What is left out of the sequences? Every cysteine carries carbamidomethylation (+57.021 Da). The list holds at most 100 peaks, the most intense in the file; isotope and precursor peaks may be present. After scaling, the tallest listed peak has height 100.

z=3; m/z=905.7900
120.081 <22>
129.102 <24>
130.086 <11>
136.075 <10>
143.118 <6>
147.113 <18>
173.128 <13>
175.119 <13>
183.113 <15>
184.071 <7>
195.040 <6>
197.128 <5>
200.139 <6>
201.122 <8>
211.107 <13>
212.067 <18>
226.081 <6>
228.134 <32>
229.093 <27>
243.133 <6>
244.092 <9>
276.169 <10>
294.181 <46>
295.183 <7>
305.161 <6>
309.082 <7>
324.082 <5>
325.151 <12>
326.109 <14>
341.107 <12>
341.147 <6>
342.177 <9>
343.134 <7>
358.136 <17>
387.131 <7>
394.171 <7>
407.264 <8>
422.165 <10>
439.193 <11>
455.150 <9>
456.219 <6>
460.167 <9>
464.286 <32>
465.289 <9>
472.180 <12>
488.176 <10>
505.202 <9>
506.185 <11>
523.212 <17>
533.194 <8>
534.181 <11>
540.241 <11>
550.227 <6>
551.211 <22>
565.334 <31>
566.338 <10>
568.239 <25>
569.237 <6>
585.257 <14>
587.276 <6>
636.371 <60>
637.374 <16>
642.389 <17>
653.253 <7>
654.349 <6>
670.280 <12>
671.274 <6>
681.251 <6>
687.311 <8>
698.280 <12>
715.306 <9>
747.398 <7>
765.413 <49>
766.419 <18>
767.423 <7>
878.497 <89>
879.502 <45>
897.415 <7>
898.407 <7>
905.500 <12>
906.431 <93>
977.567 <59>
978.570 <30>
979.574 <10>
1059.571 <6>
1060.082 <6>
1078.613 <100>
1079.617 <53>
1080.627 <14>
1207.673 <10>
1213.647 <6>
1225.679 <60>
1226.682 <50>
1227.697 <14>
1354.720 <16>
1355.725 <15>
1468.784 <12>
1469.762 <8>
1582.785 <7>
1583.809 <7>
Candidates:
#1 (carb)-Q(deam)YTAELRLNNNEFTVLEATGIFK (60%)
#2 (carb)-QYTAELRLNNN(deam)EFTVLEATGIFK (15%)
#3 (carb)-QYTAELRLNN(deam)NEFTVLEATGIFK (15%)
#4 (carb)-QYTAELRLN(deam)NNEFTVLEATGIFK (10%)
Too few site-determining ions to place the modification firmly.
Protein: Slit homolog 2 protein (SLIT2, O94813) | Residues: 533-555 | Species: Homo sapiens | Measured neutral mass: 2714.348 Da
Identified fragments, assuming the first: 120.08 -> immonium F | 129.10 -> y1-H2O | 130.09 -> y1-NH3 | 136.08 -> immonium Y | 147.11 -> y1 | 173.13 -> TV-CO internal | 183.11 -> TV-H2O internal | 200.14 -> LN-CO internal | 201.12 -> TV internal | 226.08 -> NE-H2O internal | 228.13 -> LN internal | 229.09 -> NN internal | 243.13 -> EL internal | 244.09 -> NE internal | 276.17 -> y2-H2O | 294.18 -> y2 | 295.18 -> y2 13C | 342.18 -> LNN internal | 343.13 -> NNN internal | 358.14 -> NNE internal | 407.26 -> y3 | 456.22 -> LNNN internal | 464.29 -> y4 | 465.29 -> y4 13C | 472.18 -> NNNE internal | 505.20 -> NNEF internal | 565.33 -> y5 | 566.34 -> y5 13C | 636.37 -> y6 | 637.37 -> y6 13C | 747.40 -> y7-H2O | 765.41 -> y7 | 766.42 -> y7 13C | 767.42 -> y7 13C2 | 878.50 -> y8 | 879.50 -> y8 13C | 977.57 -> y9 | 978.57 -> y9 13C | 979.57 -> y9 13C2 | 1078.61 -> y10 | 1079.62 -> y10 13C | 1080.63 -> y10 13C2 | 1207.67 -> y11-H2O | 1225.68 -> y11 | 1226.68 -> y11 13C | 1354.72 -> y12 | 1355.73 -> y12 13C

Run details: This one is from Homo sapiens. Fragmentation: HCD.